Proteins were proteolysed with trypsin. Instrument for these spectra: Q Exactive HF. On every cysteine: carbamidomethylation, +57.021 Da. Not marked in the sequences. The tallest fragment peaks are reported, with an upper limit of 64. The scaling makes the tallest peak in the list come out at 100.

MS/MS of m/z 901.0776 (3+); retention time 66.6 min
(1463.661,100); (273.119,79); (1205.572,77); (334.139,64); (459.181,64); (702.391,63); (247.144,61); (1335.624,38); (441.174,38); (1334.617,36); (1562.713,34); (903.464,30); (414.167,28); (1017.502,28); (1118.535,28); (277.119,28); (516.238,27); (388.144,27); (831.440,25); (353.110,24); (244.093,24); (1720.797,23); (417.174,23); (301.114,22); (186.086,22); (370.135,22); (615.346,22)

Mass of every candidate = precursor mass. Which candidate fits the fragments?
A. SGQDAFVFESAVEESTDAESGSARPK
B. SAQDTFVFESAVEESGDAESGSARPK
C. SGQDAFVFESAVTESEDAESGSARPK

A
Looking at matched b and y ions, we get 13 for A, 4 for B and 10 for C.

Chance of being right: 99%
Assigned peaks:
y6	615.346
y7 +S	702.391
y8 +E	831.440
y10 +DA	1017.502
y11 +T	1118.535
y12 +S	1205.572
y13 +E	1334.617
y14 +E	1463.661
y15 +V	1562.713
y17 +SA	1720.797
b3 +SGQ	273.119
b4 +D	388.144
b5 +A	459.181
b4-H2O	370.135
b5-H2O	441.174
int. GQ	186.086
int. QD	244.093
int. FV	247.144
int. FE	277.119
int. GQD	301.114
int. DAF	334.139
y13 iso1	1335.624